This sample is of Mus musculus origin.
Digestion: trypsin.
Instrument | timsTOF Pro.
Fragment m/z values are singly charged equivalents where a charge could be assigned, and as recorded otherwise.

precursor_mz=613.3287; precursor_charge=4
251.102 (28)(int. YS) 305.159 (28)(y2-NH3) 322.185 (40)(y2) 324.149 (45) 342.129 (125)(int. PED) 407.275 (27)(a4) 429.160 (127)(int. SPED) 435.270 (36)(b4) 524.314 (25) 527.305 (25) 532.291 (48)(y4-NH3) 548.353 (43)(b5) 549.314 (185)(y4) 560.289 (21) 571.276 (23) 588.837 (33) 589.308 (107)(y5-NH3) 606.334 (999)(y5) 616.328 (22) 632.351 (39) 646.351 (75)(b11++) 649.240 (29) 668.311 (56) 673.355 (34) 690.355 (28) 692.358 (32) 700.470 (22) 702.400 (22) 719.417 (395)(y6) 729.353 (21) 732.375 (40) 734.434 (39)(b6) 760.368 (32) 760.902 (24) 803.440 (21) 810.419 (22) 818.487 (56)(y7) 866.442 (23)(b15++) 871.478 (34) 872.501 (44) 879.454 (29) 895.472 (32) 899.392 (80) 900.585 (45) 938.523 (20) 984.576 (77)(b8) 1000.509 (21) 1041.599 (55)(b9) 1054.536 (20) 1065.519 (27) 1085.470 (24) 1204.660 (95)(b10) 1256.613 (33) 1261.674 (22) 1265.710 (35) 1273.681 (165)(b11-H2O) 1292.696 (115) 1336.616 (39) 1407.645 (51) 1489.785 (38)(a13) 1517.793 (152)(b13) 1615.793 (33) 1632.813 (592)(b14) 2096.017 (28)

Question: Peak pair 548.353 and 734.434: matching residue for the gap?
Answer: They sit 186.081 apart, and that matches tryptophan (W) (residue mass 186.079).

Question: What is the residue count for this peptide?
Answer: It contains 21 residues.

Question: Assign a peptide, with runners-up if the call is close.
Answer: ILAHLWHLGYSPEDVIGNIFR
Confidence: confident

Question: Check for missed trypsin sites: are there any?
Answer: Zero missed sites.